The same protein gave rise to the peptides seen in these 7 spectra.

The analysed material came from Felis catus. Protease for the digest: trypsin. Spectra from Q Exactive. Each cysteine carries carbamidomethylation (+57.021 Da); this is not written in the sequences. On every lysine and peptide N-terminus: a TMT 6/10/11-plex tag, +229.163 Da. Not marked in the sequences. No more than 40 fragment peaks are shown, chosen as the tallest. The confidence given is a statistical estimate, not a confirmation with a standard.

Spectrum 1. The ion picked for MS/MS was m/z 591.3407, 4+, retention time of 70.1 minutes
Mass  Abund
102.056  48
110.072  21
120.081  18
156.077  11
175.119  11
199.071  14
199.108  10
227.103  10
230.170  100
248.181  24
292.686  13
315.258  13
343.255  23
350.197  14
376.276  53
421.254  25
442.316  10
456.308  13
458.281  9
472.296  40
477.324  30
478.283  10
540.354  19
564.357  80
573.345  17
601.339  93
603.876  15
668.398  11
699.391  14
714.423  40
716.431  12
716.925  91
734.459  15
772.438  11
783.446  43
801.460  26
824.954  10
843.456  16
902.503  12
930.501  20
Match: IEELSEPEKDGISTK
Confidence: 99%
Peak annotations: 102.056 imm E | 199.108 internal EP-CO | 227.103 internal EP | 230.170 cleaved tag | 315.258 a1 | 343.255 b1 | 376.276 y1 | 472.296 b2 | 477.324 y2 | 478.283 y9^3+ | 564.357 y3 | 573.345 a3 | 601.339 b3 | 603.876 y7^2+ | 668.398 y8^2+ | 699.391 internal PEKD | 714.423 b4 | 716.925 y9^2+ | 734.459 y5 | 772.438 y10-H2O^2+ | 783.446 b5-H2O | 801.460 b5 | 824.954 y11^2+ | 843.456 b11^2+ | 902.503 a6 | 930.501 b6

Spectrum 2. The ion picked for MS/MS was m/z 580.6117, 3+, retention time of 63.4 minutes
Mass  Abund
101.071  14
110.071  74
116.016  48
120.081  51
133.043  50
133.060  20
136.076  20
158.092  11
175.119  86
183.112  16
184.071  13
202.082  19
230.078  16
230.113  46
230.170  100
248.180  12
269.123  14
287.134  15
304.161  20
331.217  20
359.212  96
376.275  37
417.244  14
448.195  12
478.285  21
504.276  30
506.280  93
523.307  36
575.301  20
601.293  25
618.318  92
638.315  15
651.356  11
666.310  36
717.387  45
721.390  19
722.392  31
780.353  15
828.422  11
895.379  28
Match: EFCNDQVNSLER
Confidence: 99%
Peak annotations: 101.071 imm Q | 120.081 imm F | 133.043 imm C(cam) | 158.092 y1-NH3 | 175.119 y1 | 184.071 internal NS-H2O | 202.082 internal NS | 230.078 internal ND | 230.170 cleaved tag | 287.134 y2-NH3 | 304.161 y2 | 331.217 a1 | 359.212 b1 | 417.244 y3 | 478.285 a2 | 504.276 y4 | 506.280 b2 | 601.293 y5-NH3 | 618.318 y5 | 638.315 a3 | 666.310 b3 | 717.387 y6 | 780.353 b4 | 828.422 y7-NH3 | 895.379 b5

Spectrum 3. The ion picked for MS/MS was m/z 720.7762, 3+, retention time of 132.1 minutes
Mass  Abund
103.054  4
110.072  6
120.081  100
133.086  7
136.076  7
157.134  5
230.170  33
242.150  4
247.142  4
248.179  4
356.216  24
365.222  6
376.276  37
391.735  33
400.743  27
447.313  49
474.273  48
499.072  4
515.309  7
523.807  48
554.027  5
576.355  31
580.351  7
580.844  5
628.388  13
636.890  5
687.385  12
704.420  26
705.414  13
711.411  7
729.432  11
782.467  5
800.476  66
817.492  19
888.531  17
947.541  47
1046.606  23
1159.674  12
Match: DVALTAFVLIALQEAK
Confidence: 99%
Peak annotations: 120.081 imm F | 230.170 cleaved tag | 242.150 internal LQ | 247.142 internal FV | 376.276 y1 | 400.743 y5-NH3^2+ | 447.313 y2 | 515.309 b3 | 576.355 y3 | 628.388 b4 | 687.385 y4-NH3 | 704.420 y4 | 711.411 b5-H2O | 729.432 b5 | 782.467 b6-H2O | 800.476 b6 | 817.492 y5 | 888.531 y6 | 947.541 b7 | 1046.606 b8 | 1159.674 b9

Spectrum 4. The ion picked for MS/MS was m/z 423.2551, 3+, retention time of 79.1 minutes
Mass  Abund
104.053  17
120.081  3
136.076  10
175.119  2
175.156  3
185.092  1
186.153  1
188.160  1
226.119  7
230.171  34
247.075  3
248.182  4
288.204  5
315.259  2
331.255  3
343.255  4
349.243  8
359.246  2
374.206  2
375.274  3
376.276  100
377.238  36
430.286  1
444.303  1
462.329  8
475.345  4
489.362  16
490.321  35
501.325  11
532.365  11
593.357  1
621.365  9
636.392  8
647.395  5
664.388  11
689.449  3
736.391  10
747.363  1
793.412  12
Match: FIMDGVK
Confidence: 99%
Peak annotations: 104.053 imm M | 120.081 imm F | 230.171 cleaved tag | 247.075 internal MD | 349.243 a1 | 359.246 y1-NH3 | 376.276 y1 | 377.238 b1 | 462.329 a2 | 475.345 y2 | 490.321 b2 | 532.365 y3 | 621.365 b3 | 647.395 y4 | 736.391 b4 | 793.412 b5

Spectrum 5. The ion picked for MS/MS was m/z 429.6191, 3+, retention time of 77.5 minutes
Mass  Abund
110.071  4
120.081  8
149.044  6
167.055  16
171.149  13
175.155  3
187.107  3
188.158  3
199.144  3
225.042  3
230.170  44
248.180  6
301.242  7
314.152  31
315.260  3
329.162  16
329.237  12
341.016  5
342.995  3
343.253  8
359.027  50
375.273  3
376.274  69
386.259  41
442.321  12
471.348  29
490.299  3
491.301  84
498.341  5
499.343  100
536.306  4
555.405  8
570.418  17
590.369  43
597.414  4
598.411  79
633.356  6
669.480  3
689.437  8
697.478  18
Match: VGLVVVDK
Confidence: 99%
Peak annotations: 171.149 internal VV-CO | 199.144 internal VV | 230.170 cleaved tag | 301.242 a1 | 329.237 b1 | 376.274 y1 | 386.259 b2 | 471.348 a3 | 491.301 y2 | 499.343 b3 | 570.418 a4 | 590.369 y3 | 598.411 b4 | 669.480 a5 | 689.437 y4 | 697.478 b5

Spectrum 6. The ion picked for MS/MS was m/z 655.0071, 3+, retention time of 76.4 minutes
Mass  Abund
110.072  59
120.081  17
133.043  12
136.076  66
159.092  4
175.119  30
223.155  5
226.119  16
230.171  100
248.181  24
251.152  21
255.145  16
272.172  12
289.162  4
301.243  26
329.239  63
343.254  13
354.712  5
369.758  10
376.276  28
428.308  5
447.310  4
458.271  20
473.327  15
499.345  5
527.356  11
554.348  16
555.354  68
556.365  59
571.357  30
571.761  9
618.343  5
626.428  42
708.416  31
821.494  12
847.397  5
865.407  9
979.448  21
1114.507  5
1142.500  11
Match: IMGSCSNYLHLSVPR
Confidence: 99%
Peak annotations: 110.072 imm H | 133.043 imm C(cam) | 136.076 imm Y | 175.119 y1 | 230.171 cleaved tag | 255.145 y2-NH3 | 272.172 y2 | 343.254 b1 | 354.712 y6^2+ | 458.271 y4 | 571.357 y5 | 618.343 b4 | 708.416 y6 | 821.494 y7 | 847.397 b6-H2O | 865.407 b6 | 979.448 b7 | 1142.500 b8

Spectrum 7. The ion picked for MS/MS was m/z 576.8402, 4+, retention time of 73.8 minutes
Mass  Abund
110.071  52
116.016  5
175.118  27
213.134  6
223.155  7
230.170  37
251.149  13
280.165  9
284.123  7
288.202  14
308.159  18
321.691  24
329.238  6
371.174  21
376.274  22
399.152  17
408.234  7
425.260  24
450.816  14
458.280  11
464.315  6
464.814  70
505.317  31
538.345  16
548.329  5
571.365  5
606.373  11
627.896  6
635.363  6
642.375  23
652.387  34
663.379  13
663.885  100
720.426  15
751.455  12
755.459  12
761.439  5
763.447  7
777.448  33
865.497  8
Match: VELKPGEDLNVNIHLR
Confidence: 99%
Peak annotations: 110.071 imm H | 175.118 y1 | 213.134 y3^2+ | 223.155 internal IH-CO | 230.170 cleaved tag | 251.149 internal IH | 284.123 internal PGE | 288.202 y2 | 329.238 b1 | 399.152 internal PGED | 408.234 y3-NH3 | 425.260 y3 | 458.280 b2 | 464.814 b4^2+ | 538.345 y4 | 571.365 b3 | 606.373 b7^2+ | 635.363 y5-NH3 | 652.387 y5 | 663.885 b8^2+ | 720.426 b9^2+ | 751.455 y6 | 777.448 b10^2+ | 865.497 y7

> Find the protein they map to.
Complement C3 (C3, A0ABI8ASK7).